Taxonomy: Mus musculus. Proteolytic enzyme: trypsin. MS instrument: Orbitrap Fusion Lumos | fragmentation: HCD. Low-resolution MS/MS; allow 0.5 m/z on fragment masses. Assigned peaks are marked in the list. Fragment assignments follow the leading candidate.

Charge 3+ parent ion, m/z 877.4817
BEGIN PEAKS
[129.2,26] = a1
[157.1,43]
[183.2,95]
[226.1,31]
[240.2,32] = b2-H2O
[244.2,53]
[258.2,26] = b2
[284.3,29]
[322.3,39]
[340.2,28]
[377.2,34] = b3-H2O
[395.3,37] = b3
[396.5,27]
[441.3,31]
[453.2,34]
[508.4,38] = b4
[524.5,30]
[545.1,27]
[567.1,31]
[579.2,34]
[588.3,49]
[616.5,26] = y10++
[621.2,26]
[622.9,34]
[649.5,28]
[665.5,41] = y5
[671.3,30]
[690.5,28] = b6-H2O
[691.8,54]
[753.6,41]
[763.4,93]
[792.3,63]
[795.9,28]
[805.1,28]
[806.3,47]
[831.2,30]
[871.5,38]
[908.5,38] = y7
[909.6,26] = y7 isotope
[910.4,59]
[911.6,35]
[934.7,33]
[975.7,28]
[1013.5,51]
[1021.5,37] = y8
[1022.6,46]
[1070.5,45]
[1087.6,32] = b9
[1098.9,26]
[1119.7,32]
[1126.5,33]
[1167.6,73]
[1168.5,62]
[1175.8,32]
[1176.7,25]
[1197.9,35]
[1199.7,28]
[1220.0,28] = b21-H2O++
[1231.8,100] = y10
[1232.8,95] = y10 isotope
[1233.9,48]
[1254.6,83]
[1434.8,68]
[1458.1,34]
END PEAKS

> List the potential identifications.
(carb)-ITHIISIHESPQPLLQDITYLR (confidence 0.85); or something else (confidence 0.15)